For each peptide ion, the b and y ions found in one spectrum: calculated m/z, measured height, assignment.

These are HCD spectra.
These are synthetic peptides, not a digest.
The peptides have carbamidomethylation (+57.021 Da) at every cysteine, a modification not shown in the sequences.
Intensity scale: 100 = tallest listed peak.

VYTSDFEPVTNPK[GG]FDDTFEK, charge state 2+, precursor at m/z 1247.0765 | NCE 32
m/z:1240.584 i:100 ann:y(9)
m/z:1651.796 i:77 ann:y(13)
m/z:1455.675 i:36 ann:y(11)
m/z:901.394 i:35 ann:y(7)
m/z:1354.627 i:29 ann:y(10)
m/z:754.325 i:19 ann:y(6)
m/z:826.402 i:19 ann:y(13)^2+
m/z:263.139 i:18 ann:b(2)
m/z:842.357 i:18 ann:b(7)
m/z:524.271 i:13 ann:y(4)
m/z:364.187 i:11 ann:b(3)
m/z:566.246 i:9 ann:b(5)
m/z:639.298 i:9 ann:y(5)
m/z:1143.532 i:7 ann:y(8)
m/z:276.155 i:6 ann:y(2)
m/z:423.224 i:6 ann:y(3)
m/z:713.314 i:6 ann:b(6)
m/z:1780.839 i:6 ann:y(14)
m/z:1554.743 i:5 ann:y(12)

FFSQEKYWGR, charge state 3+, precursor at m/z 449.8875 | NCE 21
m/z:527.259 i:100 ann:y(8)^2+
m/z:600.793 i:38 ann:y(9)^2+
m/z:295.144 i:10 ann:b(2)
m/z:418.220 i:3 ann:y(3)
m/z:581.283 i:3 ann:y(4)
m/z:232.140 i:2 ann:y(2)
m/z:483.743 i:2 ann:y(7)^2+
m/z:419.714 i:1 ann:y(6)^2+
m/z:838.421 i:1 ann:y(6)

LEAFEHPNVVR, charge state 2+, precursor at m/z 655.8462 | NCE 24
m/z:534.783 i:100 ann:y(9)^2+
m/z:584.352 i:80 ann:y(5)
m/z:721.410 i:50 ann:y(6)
m/z:727.341 i:39 ann:b(6)
m/z:599.304 i:25 ann:y(10)^2+
m/z:499.264 i:24 ann:y(8)^2+
m/z:850.453 i:24 ann:y(7)
m/z:243.134 i:22 ann:b(2)
m/z:314.171 i:20 ann:b(3)
m/z:1068.558 i:16 ann:y(9)
m/z:175.119 i:13 ann:y(1)
m/z:997.521 i:12 ann:y(8)
m/z:590.282 i:11 ann:b(5)
m/z:361.209 i:10 ann:y(6)^2+
m/z:1136.573 i:8 ann:b(10)
m/z:461.239 i:7 ann:b(4)
m/z:274.187 i:5 ann:y(2)
m/z:1037.505 i:5 ann:b(9)
m/z:425.730 i:4 ann:y(7)^2+
m/z:487.299 i:2 ann:y(4)
m/z:373.256 i:1 ann:y(3)
m/z:824.394 i:1 ann:b(7)
m/z:938.437 i:1 ann:b(8)

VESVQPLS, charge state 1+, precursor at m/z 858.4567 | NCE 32
m/z:316.187 i:100 ann:y(3)
m/z:316.150 i:78 ann:b(3)
m/z:229.118 i:63 ann:b(2)
m/z:219.134 i:35 ann:y(2)
m/z:415.219 i:18 ann:b(4)
m/z:543.277 i:18 ann:b(5)

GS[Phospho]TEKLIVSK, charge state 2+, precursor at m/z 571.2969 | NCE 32
m/z:234.145 i:100 ann:y(2)
m/z:147.113 i:67 ann:y(1)
m/z:333.213 i:31 ann:y(3)
m/z:542.786 i:26 ann:y(9)^2+
m/z:687.476 i:25 ann:y(6)
m/z:559.381 i:22 ann:y(5)
m/z:816.519 i:18 ann:y(7)
m/z:446.297 i:16 ann:y(4)
m/z:459.287 i:9 ann:y(8)^2+